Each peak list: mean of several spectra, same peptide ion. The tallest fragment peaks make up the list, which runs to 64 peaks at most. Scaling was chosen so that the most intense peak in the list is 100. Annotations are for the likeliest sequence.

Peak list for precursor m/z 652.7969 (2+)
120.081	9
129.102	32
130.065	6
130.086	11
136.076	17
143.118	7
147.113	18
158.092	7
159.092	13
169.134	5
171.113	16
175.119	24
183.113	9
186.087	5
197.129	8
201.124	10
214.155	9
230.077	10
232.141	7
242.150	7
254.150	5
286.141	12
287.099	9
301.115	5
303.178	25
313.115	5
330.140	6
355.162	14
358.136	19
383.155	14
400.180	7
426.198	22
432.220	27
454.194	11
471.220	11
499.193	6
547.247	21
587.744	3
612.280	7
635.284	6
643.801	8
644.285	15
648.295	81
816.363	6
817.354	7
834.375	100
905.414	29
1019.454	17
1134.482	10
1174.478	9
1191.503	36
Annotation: y6 at 834.375; y5 at 648.295; y10 at 1191.503; y7 at 905.414; y3 at 432.220; y2 at 303.178; y1 at 175.119; y4 at 547.247; int. GDNA at 358.136; y8 at 1019.454; b2 at 171.113; precursor-NH3²⁺ at 644.285; b4-NH3 at 383.155; Imm-W at 159.092; b3 at 286.141; b5 at 471.220; b5-NH3 at 454.194; y9 at 1134.482; int. DN at 230.077; int. GDN at 287.099; y10-NH3 at 1174.478; y6-NH3 at 817.354; a2 at 143.118; y1-NH3 at 158.092; b4 at 400.180; y6-H2O at 816.363; int. DNA at 301.115; int. NA at 186.087; y10-NH3²⁺ at 587.744
Leading candidate: IGDNAWTDEQR (almost certain, 99%)
Molecular formula: C54H81N17O21 | Theoretical neutral mass: 1303.5793 Da | Matched intensity: 71% | Bond coverage: 10 of 10 | Order not shown by the fragments: none

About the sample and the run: Species of origin: Escherichia coli. These are HCD spectra.